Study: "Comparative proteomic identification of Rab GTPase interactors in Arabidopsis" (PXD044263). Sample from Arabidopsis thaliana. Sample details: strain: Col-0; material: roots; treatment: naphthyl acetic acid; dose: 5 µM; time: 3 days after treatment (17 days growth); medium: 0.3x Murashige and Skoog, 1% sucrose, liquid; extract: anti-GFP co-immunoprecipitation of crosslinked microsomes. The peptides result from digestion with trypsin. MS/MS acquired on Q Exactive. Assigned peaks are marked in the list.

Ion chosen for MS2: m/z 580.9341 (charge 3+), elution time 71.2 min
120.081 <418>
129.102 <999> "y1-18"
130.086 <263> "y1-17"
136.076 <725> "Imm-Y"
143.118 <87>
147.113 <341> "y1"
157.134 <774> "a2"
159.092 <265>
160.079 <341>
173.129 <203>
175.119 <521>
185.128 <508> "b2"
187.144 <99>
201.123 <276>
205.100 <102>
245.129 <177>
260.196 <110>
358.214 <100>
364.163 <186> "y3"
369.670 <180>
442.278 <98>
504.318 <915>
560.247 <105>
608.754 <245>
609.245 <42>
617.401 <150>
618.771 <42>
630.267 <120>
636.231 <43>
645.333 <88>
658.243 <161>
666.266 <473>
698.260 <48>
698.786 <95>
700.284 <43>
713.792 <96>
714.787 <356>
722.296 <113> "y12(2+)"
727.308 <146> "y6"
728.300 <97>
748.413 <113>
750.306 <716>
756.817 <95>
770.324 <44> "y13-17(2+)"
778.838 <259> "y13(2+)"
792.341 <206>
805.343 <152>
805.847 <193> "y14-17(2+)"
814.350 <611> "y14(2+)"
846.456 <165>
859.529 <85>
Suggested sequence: IALTTAEYLAYEC[+57.0215]GK + a potassium ion in place of a proton (+37.956 Da) (site open)
Confidence: 40%
Close rivals: none found